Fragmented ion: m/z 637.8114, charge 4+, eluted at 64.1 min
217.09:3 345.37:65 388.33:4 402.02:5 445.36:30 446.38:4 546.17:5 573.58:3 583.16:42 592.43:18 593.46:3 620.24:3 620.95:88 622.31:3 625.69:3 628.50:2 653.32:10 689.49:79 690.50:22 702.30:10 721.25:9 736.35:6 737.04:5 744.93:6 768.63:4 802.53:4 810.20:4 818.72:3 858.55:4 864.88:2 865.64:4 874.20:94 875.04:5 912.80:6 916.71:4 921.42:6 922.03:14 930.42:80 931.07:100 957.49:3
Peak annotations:
- 388.33: y4
- 445.36: y5
- 592.43: y6
- 689.49: y7
- 345.37: y7^2
- 802.53: y8
- 736.35: b14^2
- 874.20: b16^2
- 930.42: b17^2 or y9
- 446.38: y5 M+1
- 593.46: y6 M+1
- 690.50: y7 M+1
Rank 1: IGAGDVTTDQQHTM[Oxidation]FQLPFGAAAR
Estimated probability: 0.90
Lower-ranked matches: none close
Mods: oxidation on M14 | Calculated mass: 2547.2176 Da | Share of listed intensity explained: 53% | Bond coverage: 6 of 23 | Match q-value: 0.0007 | Source protein: Porin family protein (DW011_12395, A0A0P0FET4) | Precursor neutral mass: 2547.216 Da

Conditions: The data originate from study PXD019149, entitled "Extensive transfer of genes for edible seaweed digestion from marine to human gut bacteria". This one is from Bacteroides thetaiotaomicron. enzyme=trypsin. Instrument and fragmentation method: LTQ Orbitrap Classic, CID. Fragment m/z values are accurate only to about 0.5.